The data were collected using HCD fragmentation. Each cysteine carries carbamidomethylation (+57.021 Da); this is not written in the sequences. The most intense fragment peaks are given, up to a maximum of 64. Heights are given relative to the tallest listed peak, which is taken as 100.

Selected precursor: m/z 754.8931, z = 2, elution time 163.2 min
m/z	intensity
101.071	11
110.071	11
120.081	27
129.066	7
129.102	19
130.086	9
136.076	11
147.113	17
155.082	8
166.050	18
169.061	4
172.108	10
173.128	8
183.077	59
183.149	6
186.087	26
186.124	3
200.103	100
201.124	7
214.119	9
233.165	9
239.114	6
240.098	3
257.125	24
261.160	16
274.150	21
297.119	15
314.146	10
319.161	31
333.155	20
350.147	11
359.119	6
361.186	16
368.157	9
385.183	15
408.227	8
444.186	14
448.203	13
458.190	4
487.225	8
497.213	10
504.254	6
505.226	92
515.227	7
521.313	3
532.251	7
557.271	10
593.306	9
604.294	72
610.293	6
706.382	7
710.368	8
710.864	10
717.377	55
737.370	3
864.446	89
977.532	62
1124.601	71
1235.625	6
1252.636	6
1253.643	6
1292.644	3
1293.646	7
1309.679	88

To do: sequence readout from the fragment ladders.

Precursor m/z 754.8931, charge 2+, neutral mass 1507.772 Da.

Starting from water plus a proton (19.018), the y series reads from the C-terminus:
y1 147.113: +128.095 = K
y3 319.161: +172.048 = a gap (could be D + G, in either order)
y4 448.203: +129.042 = E
y5 505.226: +57.023 = G
y6 604.294: +99.068 = V
y7 717.377: +113.083 = L/I
y8 864.446: +147.069 = F
y9 977.532: +113.086 = L/I
y10 1124.601: +147.069 = F
y12 1309.679: +185.078 = a gap (could be A + N, or G + Q, in either order)
Intact peptide (MH+) less the final y ion: 199.10 = a gap (could be A + Q, in either order)

Series: b; read from: N-terminus; start: a proton (1.007):
b2 200.103: +199.096 = a gap (could be A + Q, in either order)
b3 257.125: +57.022 = G
b4 385.183: +128.058 = Q
b5 532.251: +147.068 = F

Result: {199.096}GQFLFLVGE{172.048}K, incomplete where a mass is shown. L is written for L/I.

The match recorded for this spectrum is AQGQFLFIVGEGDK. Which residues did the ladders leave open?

199.096 = AQ (calculated 199.096)
172.048 = GD (calculated 172.048)
The whole peptide comes to 1507.767 Da, against 1507.772 measured.

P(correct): 99%
Annotated peaks: 147.11 is y1, 319.16 is y3, 448.20 is y4, 505.23 is y5, 604.29 is y6, 717.38 is y7, 864.45 is y8, 977.53 is y9, 1124.60 is y10, 1309.68 is y12, 200.10 is b2, 257.13 is b3, 385.18 is b4, 532.25 is b5, 129.10 is y1-H2O, 130.09 is y1-NH3, 1235.63 is y11-NH3, 1292.64 is y12-NH3, 710.37 is y13-H2O 2+, 710.86 is y13-NH3 2+, 183.08 is b2-NH3, 239.11 is b3-H2O, 240.10 is b3-NH3, 368.16 is b4-NH3, 515.23 is b5-NH3, 172.11 is a2, 504.25 is a5, 186.09 is internal-QG, 233.17 is internal-FL-CO, 261.16 is internal-FL, 314.15 is internal-QGQ, 333.16 is internal-GQF, 359.12 is internal-GEGD, 408.23 is internal-FLF, 521.31 is internal-FLFI, 101.07 is Q immonium, 120.08 is F immonium